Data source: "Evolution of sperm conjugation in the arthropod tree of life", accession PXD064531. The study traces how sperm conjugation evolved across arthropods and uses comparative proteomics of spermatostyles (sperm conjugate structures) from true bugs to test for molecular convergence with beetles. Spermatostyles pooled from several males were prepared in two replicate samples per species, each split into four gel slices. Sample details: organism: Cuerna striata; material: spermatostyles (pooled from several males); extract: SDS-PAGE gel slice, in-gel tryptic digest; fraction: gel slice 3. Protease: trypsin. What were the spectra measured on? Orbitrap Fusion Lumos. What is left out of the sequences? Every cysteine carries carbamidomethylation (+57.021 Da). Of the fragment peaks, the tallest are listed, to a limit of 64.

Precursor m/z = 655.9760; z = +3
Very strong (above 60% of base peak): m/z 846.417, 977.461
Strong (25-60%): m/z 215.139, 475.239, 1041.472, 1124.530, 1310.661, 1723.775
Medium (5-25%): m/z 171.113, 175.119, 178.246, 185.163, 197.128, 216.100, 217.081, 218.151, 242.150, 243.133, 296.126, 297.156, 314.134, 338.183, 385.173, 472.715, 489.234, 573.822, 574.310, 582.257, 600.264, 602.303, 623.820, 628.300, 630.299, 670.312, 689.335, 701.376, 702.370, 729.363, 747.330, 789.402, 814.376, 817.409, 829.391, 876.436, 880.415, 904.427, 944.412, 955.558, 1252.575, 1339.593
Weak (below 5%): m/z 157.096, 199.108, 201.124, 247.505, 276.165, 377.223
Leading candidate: ELPTDASQFMGSQVHYR [0.99]
Mods: none; Molecular formula: C85H128N24O28S; Calculated monoisotopic mass: 1964.9051 Da; Error: +0.6 ppm; Explained intensity: 59%; Stretches of unproven order: E1-L2, P3-A6
Ion assignments:
  846.417 y7
  977.461 y8
  215.139 a2
  1124.530 y9
  1723.775 y15
  475.239 y3
  1252.575 y10
  314.134 internal PTD
  175.119 y1
  385.173 internal PTDA
  789.402 y6
  702.370 y5
  574.310 y4
  489.234 y8++
  171.113 internal PT-CO
  670.312 y11++
  829.391 y7-NH3
  217.081 internal TD
  216.100 internal SQ
  338.183 y2
  243.133 b2
  600.264 internal PTDASQ
  296.126 internal PTD-H2O
  199.108 internal PT